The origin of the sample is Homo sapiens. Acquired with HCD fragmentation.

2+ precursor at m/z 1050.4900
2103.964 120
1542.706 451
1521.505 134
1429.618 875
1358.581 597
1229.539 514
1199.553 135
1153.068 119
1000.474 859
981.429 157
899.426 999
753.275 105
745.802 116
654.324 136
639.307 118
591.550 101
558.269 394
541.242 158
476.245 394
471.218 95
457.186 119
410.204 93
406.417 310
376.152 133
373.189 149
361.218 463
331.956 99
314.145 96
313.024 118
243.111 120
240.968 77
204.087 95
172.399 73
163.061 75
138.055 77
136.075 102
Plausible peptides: {"MLQNALAENDTPYYDVSR": "very high"}
Chemical formula: C90H138N24O32S
Error: +1.2 ppm
Share of listed intensity explained: 72%
From protein: VIP peptides (VIP, P01282)
Residues: 60-77
Protein's organism: Homo sapiens
Order not shown by the fragments: M1-Q3, N4-A5, N9-D10, P12-Y13, V16-R18
Identified fragments:
imm(Y): 136.075
internal-QNA: 314.145
y3: 361.218
b3: 373.189
y4: 476.245
b5-NH3: 541.242
b5: 558.269
y5: 639.307
b6-NH3: 654.324
y7: 899.426
y8: 1000.474
y10: 1229.539
y11: 1358.581
y12: 1429.618
y13: 1542.706